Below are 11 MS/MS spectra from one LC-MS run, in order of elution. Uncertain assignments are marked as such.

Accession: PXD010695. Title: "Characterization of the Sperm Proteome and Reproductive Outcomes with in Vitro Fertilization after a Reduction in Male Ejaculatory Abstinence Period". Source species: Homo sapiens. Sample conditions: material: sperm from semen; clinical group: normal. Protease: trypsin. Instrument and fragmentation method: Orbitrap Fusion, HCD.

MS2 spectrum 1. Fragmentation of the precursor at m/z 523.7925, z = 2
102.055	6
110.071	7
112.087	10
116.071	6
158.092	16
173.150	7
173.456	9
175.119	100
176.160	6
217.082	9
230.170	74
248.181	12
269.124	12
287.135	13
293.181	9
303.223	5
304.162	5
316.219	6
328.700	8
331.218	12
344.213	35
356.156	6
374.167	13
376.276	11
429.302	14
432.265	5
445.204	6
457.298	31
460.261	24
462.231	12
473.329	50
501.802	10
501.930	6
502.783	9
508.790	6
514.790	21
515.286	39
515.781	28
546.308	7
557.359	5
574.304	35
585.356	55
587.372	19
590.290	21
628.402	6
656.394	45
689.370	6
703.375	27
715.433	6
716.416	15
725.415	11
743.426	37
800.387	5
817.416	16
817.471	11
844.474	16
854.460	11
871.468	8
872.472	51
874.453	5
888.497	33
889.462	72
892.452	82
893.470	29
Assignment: (tmt)-NIQASER
Posterior probability: 0.99
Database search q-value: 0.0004
Observed mass: 1045.570 Da
Matched peaks:
102.055	6 <Imm-E>
110.071	7 <none>
112.087	10 <Imm-R-NH3>
116.071	6 <none>
158.092	16 <y1-NH3>
173.150	7 <none>
173.456	9 <none>
175.119	100 <y1>
176.160	6 <none>
217.082	9 <internal SE>
230.170	74 <whole tag>
248.181	12 <none>
269.124	12 <none>
287.135	13 <y2-NH3>
293.181	9 <none>
303.223	5 <none>
304.162	5 <y2>
316.219	6 <a1>
328.700	8 <none>
331.218	12 <none>
344.213	35 <b1>
356.156	6 <none>
374.167	13 <y3-NH3>
376.276	11 <none>
429.302	14 <a2>
432.265	5 <none>
445.204	6 <y4-NH3>
457.298	31 <b2>
460.261	24 <none>
462.231	12 <y4>
473.329	50 <none>
501.802	10 <none>
501.930	6 <none>
502.783	9 <none>
508.790	6 <none>
514.790	21 <p-H2O^2+>
515.286	39 <none>
515.781	28 <none>
546.308	7 <none>
557.359	5 <a3>
574.304	35 <none>
585.356	55 <b3>
587.372	19 <none>
590.290	21 <y5>
628.402	6 <a4>
656.394	45 <b4>
689.370	6 <none>
703.375	27 <y6>
715.433	6 <a5>
716.416	15 <none>
725.415	11 <b5-H2O>
743.426	37 <b5>
800.387	5 <none>
817.416	16 <none>
817.471	11 <none>
844.474	16 <a6>
854.460	11 <b6-H2O>
871.468	8 <none>
872.472	51 <b6>
874.453	5 <none>
888.497	33 <none>
889.462	72 <none>
892.452	82 <none>
893.470	29 <none>

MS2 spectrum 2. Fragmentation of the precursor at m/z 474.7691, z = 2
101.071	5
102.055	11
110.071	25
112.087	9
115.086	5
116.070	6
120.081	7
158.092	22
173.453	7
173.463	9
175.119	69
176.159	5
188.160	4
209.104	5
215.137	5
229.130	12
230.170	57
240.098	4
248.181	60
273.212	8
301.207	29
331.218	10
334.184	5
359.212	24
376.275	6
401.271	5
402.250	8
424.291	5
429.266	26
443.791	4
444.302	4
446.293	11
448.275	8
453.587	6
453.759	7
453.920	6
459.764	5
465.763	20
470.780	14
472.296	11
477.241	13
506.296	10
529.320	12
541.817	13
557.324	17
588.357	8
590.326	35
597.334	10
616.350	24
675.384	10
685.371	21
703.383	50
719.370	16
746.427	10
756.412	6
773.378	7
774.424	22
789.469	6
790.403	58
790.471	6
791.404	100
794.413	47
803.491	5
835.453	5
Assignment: (tmt)-ELGSSAR
Posterior probability: 0.99
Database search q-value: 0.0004
Observed mass: 947.524 Da
Matched peaks:
101.071	5 <none>
102.055	11 <Imm-E>
110.071	25 <none>
112.087	9 <Imm-R-NH3>
115.086	5 <none>
116.070	6 <none>
120.081	7 <none>
158.092	22 <y1-NH3>
173.453	7 <none>
173.463	9 <none>
175.119	69 <y1>
176.159	5 <none>
188.160	4 <none>
209.104	5 <none>
215.137	5 <none>
229.130	12 <y2-NH3>
230.170	57 <whole tag>
240.098	4 <none>
248.181	60 <none>
273.212	8 <none>
301.207	29 <none>
331.218	10 <a1>
334.184	5 <none>
359.212	24 <b1>
376.275	6 <none>
401.271	5 <none>
402.250	8 <none>
424.291	5 <none>
429.266	26 <none>
443.791	4 <none>
444.302	4 <a2>
446.293	11 <none>
448.275	8 <none>
453.587	6 <none>
453.759	7 <none>
453.920	6 <none>
459.764	5 <none>
465.763	20 <p-H2O^2+>
470.780	14 <none>
472.296	11 <b2>
477.241	13 <y5>
506.296	10 <none>
529.320	12 <b3>
541.817	13 <none>
557.324	17 <none>
588.357	8 <a4>
590.326	35 <y6>
597.334	10 <none>
616.350	24 <b4>
675.384	10 <a5>
685.371	21 <b5-H2O>
703.383	50 <b5>
719.370	16 <none>
746.427	10 <a6>
756.412	6 <b6-H2O>
773.378	7 <none>
774.424	22 <b6>
789.469	6 <none>
790.403	58 <none>
790.471	6 <none>
791.404	100 <none>
794.413	47 <none>
803.491	5 <none>
835.453	5 <none>

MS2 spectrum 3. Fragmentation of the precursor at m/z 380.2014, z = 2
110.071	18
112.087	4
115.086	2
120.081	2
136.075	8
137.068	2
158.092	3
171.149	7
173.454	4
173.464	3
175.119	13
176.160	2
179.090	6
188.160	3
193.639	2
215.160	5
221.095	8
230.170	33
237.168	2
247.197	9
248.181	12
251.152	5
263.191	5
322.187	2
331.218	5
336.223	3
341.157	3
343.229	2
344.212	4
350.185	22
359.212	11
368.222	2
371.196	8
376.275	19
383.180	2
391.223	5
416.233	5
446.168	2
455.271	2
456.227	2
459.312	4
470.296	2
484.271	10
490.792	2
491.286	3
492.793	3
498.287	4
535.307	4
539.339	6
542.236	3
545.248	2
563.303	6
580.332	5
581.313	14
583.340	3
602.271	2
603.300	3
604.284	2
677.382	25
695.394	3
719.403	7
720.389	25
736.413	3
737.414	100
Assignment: no reliable match
Observed mass: 758.388 Da

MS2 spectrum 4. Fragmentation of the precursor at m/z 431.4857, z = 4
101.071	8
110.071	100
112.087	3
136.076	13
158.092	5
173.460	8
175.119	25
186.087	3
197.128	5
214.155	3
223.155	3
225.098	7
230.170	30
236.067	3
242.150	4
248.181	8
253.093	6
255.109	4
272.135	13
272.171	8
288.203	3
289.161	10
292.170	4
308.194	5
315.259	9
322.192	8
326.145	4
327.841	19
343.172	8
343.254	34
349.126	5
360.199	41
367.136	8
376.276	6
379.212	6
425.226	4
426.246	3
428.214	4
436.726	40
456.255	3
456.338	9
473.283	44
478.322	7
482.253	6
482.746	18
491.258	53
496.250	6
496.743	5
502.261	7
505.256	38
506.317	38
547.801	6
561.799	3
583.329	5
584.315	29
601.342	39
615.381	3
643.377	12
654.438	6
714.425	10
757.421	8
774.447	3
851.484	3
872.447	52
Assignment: (tmt)-LYHNDHIQIANR
Posterior probability: 0.99
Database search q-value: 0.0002
Observed mass: 1721.914 Da
Matched peaks:
101.071	8 <Imm-Q>
110.071	100 <Imm-H>
112.087	3 <Imm-R-NH3>
136.076	13 <Imm-Y>
158.092	5 <y1-NH3>
173.460	8 <none>
175.119	25 <y1>
186.087	3 <internal AN>
197.128	5 <none>
214.155	3 <internal IQ-CO>
223.155	3 <none>
225.098	7 <internal DH-CO>
230.170	30 <whole tag>
236.067	3 <none>
242.150	4 <internal IQ>
248.181	8 <none>
253.093	6 <internal DH>
255.109	4 <none>
272.135	13 <y2-NH3>
272.171	8 <none>
288.203	3 <none>
289.161	10 <y2>
292.170	4 <none>
308.194	5 <none>
315.259	9 <a1>
322.192	8 <b3^2+>
326.145	4 <none>
327.841	19 <none>
343.172	8 <y3-NH3>
343.254	34 <b1>
349.126	5 <none>
360.199	41 <y3>
367.136	8 <internal HND>
376.276	6 <none>
379.212	6 <b4^2+>
425.226	4 <none>
426.246	3 <y7^2+>
428.214	4 <b5-NH3^2+>
436.726	40 <b5^2+>
456.255	3 <y4-NH3>
456.338	9 <none>
473.283	44 <y4>
478.322	7 <a2>
482.253	6 <none>
482.746	18 <none>
491.258	53 <none>
496.250	6 <b6-H2O^2+>
496.743	5 <b6-NH3^2+>
502.261	7 <none>
505.256	38 <b6^2+>
506.317	38 <b2>
547.801	6 <none>
561.799	3 <b7^2+>
583.329	5 <none>
584.315	29 <y5-NH3>
601.342	39 <y5>
615.381	3 <a3>
643.377	12 <b3>
654.438	6 <none>
714.425	10 <y6>
757.421	8 <b4>
774.447	3 <none>
851.484	3 <y7>
872.447	52 <b5>

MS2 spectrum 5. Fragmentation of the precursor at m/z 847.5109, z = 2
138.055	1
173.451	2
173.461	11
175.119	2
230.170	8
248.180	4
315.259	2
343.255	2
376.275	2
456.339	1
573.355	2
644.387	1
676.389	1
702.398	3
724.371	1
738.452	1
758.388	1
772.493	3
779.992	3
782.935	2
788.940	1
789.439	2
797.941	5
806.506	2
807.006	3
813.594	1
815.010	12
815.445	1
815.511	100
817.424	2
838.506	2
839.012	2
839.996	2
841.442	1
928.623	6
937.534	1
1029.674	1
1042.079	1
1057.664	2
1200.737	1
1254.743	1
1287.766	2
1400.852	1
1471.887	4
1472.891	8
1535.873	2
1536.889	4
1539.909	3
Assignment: (tmt)-ILK(tmt)DEM(ox)NK(tmt)
Posterior probability: 0.90
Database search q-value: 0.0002
Observed mass: 1693.007 Da
Matched peaks:
138.055	1 <none>
173.451	2 <none>
173.461	11 <none>
175.119	2 <none>
230.170	8 <whole tag>
248.180	4 <none>
315.259	2 <a1>
343.255	2 <b1>
376.275	2 <y1>
456.339	1 <b2>
573.355	2 <y3-CH4SO>
644.387	1 <y7-CH4SO^2+>
676.389	1 <y7^2+>
702.398	3 <y4-CH4SO>
724.371	1 <none>
738.452	1 <none>
758.388	1 <none>
772.493	3 <none>
779.992	3 <none>
782.935	2 <none>
788.940	1 <none>
789.439	2 <none>
797.941	5 <none>
806.506	2 <none>
807.006	3 <none>
813.594	1 <b3>
815.010	12 <none>
815.445	1 <none>
815.511	100 <p-CH4SO^2+>
817.424	2 <y5-CH4SO>
838.506	2 <p-H2O^2+>
839.012	2 <p-H2O^2+ isotope>
839.996	2 <none>
841.442	1 <none>
928.623	6 <b4>
937.534	1 <none>
1029.674	1 <a5>
1042.079	1 <none>
1057.664	2 <b5>
1200.737	1 <none>
1254.743	1 <b7-CH4SO>
1287.766	2 <y7-CH4SO>
1400.852	1 <none>
1471.887	4 <none>
1472.891	8 <none>
1535.873	2 <none>
1536.889	4 <none>
1539.909	3 <none>

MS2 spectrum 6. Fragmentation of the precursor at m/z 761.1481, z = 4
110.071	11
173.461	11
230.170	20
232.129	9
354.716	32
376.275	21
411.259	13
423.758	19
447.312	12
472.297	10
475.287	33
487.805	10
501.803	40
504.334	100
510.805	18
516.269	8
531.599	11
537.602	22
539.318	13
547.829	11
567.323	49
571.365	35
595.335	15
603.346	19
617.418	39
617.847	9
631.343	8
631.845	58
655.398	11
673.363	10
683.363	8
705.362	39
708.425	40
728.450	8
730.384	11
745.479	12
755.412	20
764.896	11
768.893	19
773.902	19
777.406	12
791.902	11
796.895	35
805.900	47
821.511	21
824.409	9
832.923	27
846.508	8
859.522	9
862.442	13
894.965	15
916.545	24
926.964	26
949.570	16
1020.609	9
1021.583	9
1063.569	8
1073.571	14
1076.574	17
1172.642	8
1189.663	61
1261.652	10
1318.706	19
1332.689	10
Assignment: (tmt)-SGK(tmt)DGVMEM(ox)NSIEPAK(tmt)ETTTNV
Posterior probability: 0.90
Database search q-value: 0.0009
Observed mass: 3040.563 Da
Matched peaks:
110.071	11 <none>
173.461	11 <none>
230.170	20 <whole tag>
232.129	9 <y2>
354.716	32 <none>
376.275	21 <none>
411.259	13 <none>
423.758	19 <b4^2+>
447.312	12 <none>
472.297	10 <none>
475.287	33 <none>
487.805	10 <none>
501.803	40 <b6^2+>
504.334	100 <none>
510.805	18 <none>
516.269	8 <none>
531.599	11 <none>
537.602	22 <none>
539.318	13 <none>
547.829	11 <none>
567.323	49 <b7^2+>
571.365	35 <none>
595.335	15 <y9^2+>
603.346	19 <none>
617.418	39 <none>
617.847	9 <none>
631.343	8 <none>
631.845	58 <b8^2+>
655.398	11 <internal EPAK(tmt)>
673.363	10 <none>
683.363	8 <none>
705.362	39 <b9^2+>
708.425	40 <none>
728.450	8 <none>
730.384	11 <none>
745.479	12 <none>
755.412	20 <none>
764.896	11 <none>
768.893	19 <none>
773.902	19 <none>
777.406	12 <none>
791.902	11 <none>
796.895	35 <b11-H2O^2+>
805.900	47 <b11^2+>
821.511	21 <none>
824.409	9 <none>
832.923	27 <none>
846.508	8 <b4>
859.522	9 <none>
862.442	13 <b12^2+>
894.965	15 <none>
916.545	24 <none>
926.964	26 <b13^2+>
949.570	16 <none>
1020.609	9 <none>
1021.583	9 <none>
1063.569	8 <none>
1073.571	14 <none>
1076.574	17 <none>
1172.642	8 <y9-NH3>
1189.663	61 <y9>
1261.652	10 <none>
1318.706	19 <y10>
1332.689	10 <none>
Probable second peptide in the scan: (tmt)-EIVHIQAGQC(cam)GNQIGAK(tmt) (3+, m/z 761.09): y1 376.275, y2 447.312, b2 472.297, y3 504.334, b3 571.365, y4 617.418, b4 708.425, y5 745.479, b5 821.511, y6 859.522, y7 916.545, b6 949.570, b7 1020.609, y8 1076.574, y10 1261.652, y11 1332.689

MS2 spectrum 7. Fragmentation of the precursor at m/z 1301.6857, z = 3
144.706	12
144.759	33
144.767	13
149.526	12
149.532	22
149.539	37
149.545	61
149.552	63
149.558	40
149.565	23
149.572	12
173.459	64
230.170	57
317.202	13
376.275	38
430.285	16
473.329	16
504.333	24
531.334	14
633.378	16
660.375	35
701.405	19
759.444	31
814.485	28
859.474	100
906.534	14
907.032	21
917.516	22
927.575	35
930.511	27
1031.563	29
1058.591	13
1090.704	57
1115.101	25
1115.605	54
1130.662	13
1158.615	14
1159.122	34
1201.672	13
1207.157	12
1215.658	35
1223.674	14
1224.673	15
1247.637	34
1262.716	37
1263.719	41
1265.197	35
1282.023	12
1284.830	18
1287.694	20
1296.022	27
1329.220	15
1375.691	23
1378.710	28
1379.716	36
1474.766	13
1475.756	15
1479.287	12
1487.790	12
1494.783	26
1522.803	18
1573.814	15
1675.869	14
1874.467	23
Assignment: (tmt)-SLTEVTGPPTK(tmt)LESSQDSLVQSETAPEEQK(tmt)
Posterior probability: 0.90
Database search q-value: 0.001
Observed mass: 3902.035 Da
Matched peaks:
144.706	12 <none>
144.759	33 <none>
144.767	13 <none>
149.526	12 <none>
149.532	22 <none>
149.539	37 <none>
149.545	61 <none>
149.552	63 <none>
149.558	40 <none>
149.565	23 <none>
149.572	12 <none>
173.459	64 <none>
230.170	57 <whole tag>
317.202	13 <b1>
376.275	38 <y1>
430.285	16 <b2>
473.329	16 <none>
504.333	24 <y2>
531.334	14 <b3>
633.378	16 <y3>
660.375	35 <b4>
701.405	19 <none>
759.444	31 <b5>
814.485	28 <none>
859.474	100 <y5>
906.534	14 <b13^2+>
907.032	21 <b13^2+ isotope>
917.516	22 <b7>
927.575	35 <none>
930.511	27 <y6>
1031.563	29 <y7>
1058.591	13 <none>
1090.704	57 <none>
1115.101	25 <b17^2+>
1115.605	54 <b17^2+ isotope>
1130.662	13 <none>
1158.615	14 <b18^2+>
1159.122	34 <b18^2+ isotope>
1201.672	13 <none>
1207.157	12 <none>
1215.658	35 <none>
1223.674	14 <none>
1224.673	15 <none>
1247.637	34 <y9>
1262.716	37 <none>
1263.719	41 <none>
1265.197	35 <none>
1282.023	12 <none>
1284.830	18 <none>
1287.694	20 <none>
1296.022	27 <p-NH3^3+>
1329.220	15 <none>
1375.691	23 <y10>
1378.710	28 <none>
1379.716	36 <none>
1474.766	13 <y11>
1475.756	15 <none>
1479.287	12 <none>
1487.790	12 <none>
1494.783	26 <none>
1522.803	18 <b25^2+>
1573.814	15 <none>
1675.869	14 <none>
1874.467	23 <none>

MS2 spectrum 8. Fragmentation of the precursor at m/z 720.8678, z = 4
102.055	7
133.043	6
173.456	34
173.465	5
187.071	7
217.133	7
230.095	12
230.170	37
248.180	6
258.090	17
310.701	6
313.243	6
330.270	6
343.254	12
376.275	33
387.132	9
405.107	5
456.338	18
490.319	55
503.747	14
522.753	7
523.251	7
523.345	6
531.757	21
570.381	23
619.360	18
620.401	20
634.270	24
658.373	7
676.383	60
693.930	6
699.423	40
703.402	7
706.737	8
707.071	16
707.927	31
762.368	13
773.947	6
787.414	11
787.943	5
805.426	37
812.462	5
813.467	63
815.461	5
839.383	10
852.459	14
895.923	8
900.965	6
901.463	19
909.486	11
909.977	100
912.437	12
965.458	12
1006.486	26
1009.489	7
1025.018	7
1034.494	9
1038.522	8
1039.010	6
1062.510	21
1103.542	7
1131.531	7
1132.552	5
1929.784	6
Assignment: (tmt)-LLNENPFK(tmt)C(cam)EDPC(cam)EGENK(tmt)
Posterior probability: 0.99
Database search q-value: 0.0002
Observed mass: 2879.442 Da
Matched peaks:
102.055	7 <Imm-E>
133.043	6 <Imm-C(cam)>
173.456	34 <none>
173.465	5 <none>
187.071	7 <internal EG>
217.133	7 <none>
230.095	12 <internal PC(cam)-CO>
230.170	37 <whole tag>
248.180	6 <none>
258.090	17 <internal PC(cam)>
310.701	6 <none>
313.243	6 <none>
330.270	6 <none>
343.254	12 <b1>
376.275	33 <y1>
387.132	9 <internal PC(cam)E>
405.107	5 <internal C(cam)ED>
456.338	18 <b2>
490.319	55 <y2>
503.747	14 <none>
522.753	7 <y7-H2O^2+>
523.251	7 <y7-H2O^2+ isotope>
523.345	6 <none>
531.757	21 <y7^2+>
570.381	23 <b3>
619.360	18 <y3>
620.401	20 <none>
634.270	24 <none>
658.373	7 <y4-H2O>
676.383	60 <y4>
693.930	6 <none>
699.423	40 <b4>
703.402	7 <none>
706.737	8 <none>
707.071	16 <none>
707.927	31 <b8^2+>
762.368	13 <internal K(tmt)C(cam)ED>
773.947	6 <none>
787.414	11 <y5-H2O>
787.943	5 <b9^2+>
805.426	37 <y5>
812.462	5 <none>
813.467	63 <b5>
815.461	5 <none>
839.383	10 <none>
852.459	14 <b10^2+>
895.923	8 <none>
900.965	6 <b11-H2O^2+>
901.463	19 <b11-NH3^2+>
909.486	11 <none>
909.977	100 <b11^2+>
912.437	12 <y11^2+>
965.458	12 <y6>
1006.486	26 <internal PFK(tmt)C(cam)ED>
1009.489	7 <none>
1025.018	7 <none>
1034.494	9 <y13^2+>
1038.522	8 <b13^2+>
1039.010	6 <none>
1062.510	21 <y7>
1103.542	7 <none>
1131.531	7 <none>
1132.552	5 <none>
1929.784	6 <none>

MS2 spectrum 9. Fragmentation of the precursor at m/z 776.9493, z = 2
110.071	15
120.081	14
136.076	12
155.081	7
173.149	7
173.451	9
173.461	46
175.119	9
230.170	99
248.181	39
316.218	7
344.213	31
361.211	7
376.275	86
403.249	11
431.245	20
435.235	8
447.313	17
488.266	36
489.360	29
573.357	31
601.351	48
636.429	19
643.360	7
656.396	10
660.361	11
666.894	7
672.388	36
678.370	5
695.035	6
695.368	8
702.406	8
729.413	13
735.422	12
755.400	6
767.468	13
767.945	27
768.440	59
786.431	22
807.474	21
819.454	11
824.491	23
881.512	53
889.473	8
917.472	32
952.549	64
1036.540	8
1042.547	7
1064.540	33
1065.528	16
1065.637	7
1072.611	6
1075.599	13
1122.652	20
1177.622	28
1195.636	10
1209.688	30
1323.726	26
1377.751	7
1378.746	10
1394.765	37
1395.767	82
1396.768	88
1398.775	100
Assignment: (tmt)-NSGIAGGMFLK(tmt)
Posterior probability: 0.99
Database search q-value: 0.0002
Observed mass: 1551.884 Da
Matched peaks:
110.071	15 <none>
120.081	14 <Imm-F>
136.076	12 <none>
155.081	7 <none>
173.149	7 <none>
173.451	9 <none>
173.461	46 <none>
175.119	9 <none>
230.170	99 <whole tag>
248.181	39 <none>
316.218	7 <a1>
344.213	31 <b1>
361.211	7 <none>
376.275	86 <y1>
403.249	11 <a2>
431.245	20 <b2>
435.235	8 <none>
447.313	17 <none>
488.266	36 <b3>
489.360	29 <y2>
573.357	31 <a4>
601.351	48 <b4>
636.429	19 <y3>
643.360	7 <none>
656.396	10 <none>
660.361	11 <none>
666.894	7 <none>
672.388	36 <b5>
678.370	5 <none>
695.035	6 <none>
695.368	8 <none>
702.406	8 <none>
729.413	13 <b6>
735.422	12 <none>
755.400	6 <none>
767.468	13 <y4>
767.945	27 <p-H2O^2+>
768.440	59 <p-NH3^2+>
786.431	22 <b7>
807.474	21 <none>
819.454	11 <none>
824.491	23 <y5>
881.512	53 <y6>
889.473	8 <a8>
917.472	32 <b8>
952.549	64 <y7>
1036.540	8 <a9>
1042.547	7 <none>
1064.540	33 <b9>
1065.528	16 <none>
1065.637	7 <y8>
1072.611	6 <none>
1075.599	13 <none>
1122.652	20 <y9>
1177.622	28 <b10>
1195.636	10 <none>
1209.688	30 <y10>
1323.726	26 <none>
1377.751	7 <none>
1378.746	10 <none>
1394.765	37 <none>
1395.767	82 <none>
1396.768	88 <none>
1398.775	100 <none>

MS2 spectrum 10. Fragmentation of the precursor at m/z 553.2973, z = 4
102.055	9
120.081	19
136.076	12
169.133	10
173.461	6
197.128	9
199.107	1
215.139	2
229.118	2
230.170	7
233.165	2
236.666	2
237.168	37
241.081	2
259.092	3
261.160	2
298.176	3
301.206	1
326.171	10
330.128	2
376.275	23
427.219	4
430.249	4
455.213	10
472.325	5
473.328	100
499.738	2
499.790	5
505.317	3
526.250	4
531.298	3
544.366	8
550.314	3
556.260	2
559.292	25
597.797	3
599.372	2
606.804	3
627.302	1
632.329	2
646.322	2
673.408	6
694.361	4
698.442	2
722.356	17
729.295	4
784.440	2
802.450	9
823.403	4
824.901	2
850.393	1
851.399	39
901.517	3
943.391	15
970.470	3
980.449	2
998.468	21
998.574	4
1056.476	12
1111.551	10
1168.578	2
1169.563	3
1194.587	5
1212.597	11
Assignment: (tmt)-AEEYEFLTPVEEAPK(tmt)
Posterior probability: 0.99
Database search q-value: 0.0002
Observed mass: 2209.160 Da
Matched peaks:
102.055	9 <Imm-E>
120.081	19 <Imm-F>
136.076	12 <Imm-Y>
169.133	10 <internal PV-CO>
173.461	6 <none>
197.128	9 <internal PV>
199.107	1 <internal TP>
215.139	2 <internal LT>
229.118	2 <internal VE>
230.170	7 <whole tag>
233.165	2 <internal FL-CO>
236.666	2 <none>
237.168	37 <y2^2+>
241.081	2 <internal EE-H2O>
259.092	3 <internal EE>
261.160	2 <internal FL>
298.176	3 <internal TPV>
301.206	1 <b1>
326.171	10 <internal PVE>
330.128	2 <internal EEA>
376.275	23 <y1>
427.219	4 <internal TPVE>
430.249	4 <b2>
455.213	10 <internal PVEE>
472.325	5 <none>
473.328	100 <y2>
499.738	2 <none>
499.790	5 <y7^2+>
505.317	3 <none>
526.250	4 <internal PVEEA>
531.298	3 <a3>
544.366	8 <y3>
550.314	3 <y8^2+>
556.260	2 <none>
559.292	25 <b3>
597.797	3 <none>
599.372	2 <none>
606.804	3 <none>
627.302	1 <none>
632.329	2 <none>
646.322	2 <none>
673.408	6 <y4>
694.361	4 <a4>
698.442	2 <none>
722.356	17 <b4>
729.295	4 <none>
784.440	2 <y5-H2O>
802.450	9 <y5>
823.403	4 <a5>
824.901	2 <none>
850.393	1 <none>
851.399	39 <b5>
901.517	3 <y6>
943.391	15 <none>
970.470	3 <a6>
980.449	2 <b6-H2O>
998.468	21 <b6>
998.574	4 <y7>
1056.476	12 <none>
1111.551	10 <b7>
1168.578	2 <none>
1169.563	3 <none>
1194.587	5 <b8-H2O>
1212.597	11 <b8>

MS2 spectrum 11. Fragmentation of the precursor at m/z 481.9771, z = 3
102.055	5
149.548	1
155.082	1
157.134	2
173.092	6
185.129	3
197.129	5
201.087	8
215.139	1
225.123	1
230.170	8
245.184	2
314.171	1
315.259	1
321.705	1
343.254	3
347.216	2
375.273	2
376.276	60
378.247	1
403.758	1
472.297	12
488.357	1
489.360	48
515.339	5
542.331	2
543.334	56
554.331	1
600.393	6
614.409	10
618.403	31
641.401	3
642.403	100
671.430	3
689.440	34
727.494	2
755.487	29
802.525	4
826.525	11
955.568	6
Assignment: (tmt)-LEAVIAELK(tmt)
Posterior probability: 0.99
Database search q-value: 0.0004
Observed mass: 1442.909 Da
Matched peaks:
102.055	5 <Imm-E>
149.548	1 <none>
155.082	1 <none>
157.134	2 <internal IA-CO>
173.092	6 <internal EA-CO>
185.129	3 <internal IA>
197.129	5 <none>
201.087	8 <internal EA>
215.139	1 <none>
225.123	1 <none>
230.170	8 <whole tag>
245.184	2 <y2^2+>
314.171	1 <internal IAE>
315.259	1 <a1>
321.705	1 <none>
343.254	3 <b1>
347.216	2 <none>
375.273	2 <none>
376.276	60 <y1>
378.247	1 <none>
403.758	1 <none>
472.297	12 <b2>
488.357	1 <none>
489.360	48 <y2>
515.339	5 <a3>
542.331	2 <y8-H2O^2+>
543.334	56 <b3>
554.331	1 <none>
600.393	6 <y3-H2O>
614.409	10 <a4>
618.403	31 <y3>
641.401	3 <none>
642.403	100 <b4>
671.430	3 <y4-H2O>
689.440	34 <y4>
727.494	2 <a5>
755.487	29 <b5>
802.525	4 <y5>
826.525	11 <b6>
955.568	6 <b7>